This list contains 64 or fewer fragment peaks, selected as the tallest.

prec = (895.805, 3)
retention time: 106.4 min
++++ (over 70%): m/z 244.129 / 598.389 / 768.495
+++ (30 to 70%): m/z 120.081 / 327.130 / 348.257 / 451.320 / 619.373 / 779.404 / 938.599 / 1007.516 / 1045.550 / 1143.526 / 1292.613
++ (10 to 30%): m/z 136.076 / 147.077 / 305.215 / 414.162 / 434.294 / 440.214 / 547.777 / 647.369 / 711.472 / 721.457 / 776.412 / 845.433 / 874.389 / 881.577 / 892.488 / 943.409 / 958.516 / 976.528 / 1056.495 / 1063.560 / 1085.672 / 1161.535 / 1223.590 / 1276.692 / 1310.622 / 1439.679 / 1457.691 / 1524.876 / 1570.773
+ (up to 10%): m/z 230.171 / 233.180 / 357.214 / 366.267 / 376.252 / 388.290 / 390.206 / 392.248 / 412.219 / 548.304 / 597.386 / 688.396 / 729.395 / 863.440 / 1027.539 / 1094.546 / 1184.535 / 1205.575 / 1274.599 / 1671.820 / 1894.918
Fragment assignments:
y1	147.077
y2	244.129
y3	357.214
b1	376.252
b4	619.373
b5	779.404
b6	892.488
b7	1007.516
b8	1094.546
b9	1223.590
b10	1310.622
b11	1457.691
b12	1570.773
b13	1671.820
b9-H2O	1205.575
b10-H2O	1292.613
b11-H2O	1439.679
a1	348.257
imm(F)	120.081
intact tag	305.215
Peptide matches:
1) (tmtpro)-ASGVC(cam)IDSESFLTTASIVSVLPQ (confidence 0.99)
Modifications: a TMTpro tag on the N-terminus and carbamidomethylation on C5 | Elemental formula: C111[13C]7H194N26[15N]2O40S | Monoisotopic mass: 2684.3903 Da | Share of listed intensity explained: 37% | Neutral mass: 2684.393 Da | Stretches of unproven order: S2-V4, T14-V20

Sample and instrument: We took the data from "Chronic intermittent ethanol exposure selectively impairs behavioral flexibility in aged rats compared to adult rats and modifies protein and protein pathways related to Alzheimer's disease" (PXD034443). Taxon: Rattus norvegicus. Conditions of this sample: material: hippocampus; time: aged (70 weeks old at start); tmt mix: ethanol gavage and water gavage rats; fraction: 6. The digestion used trypsin. Analysis was carried out on Q Exactive HF.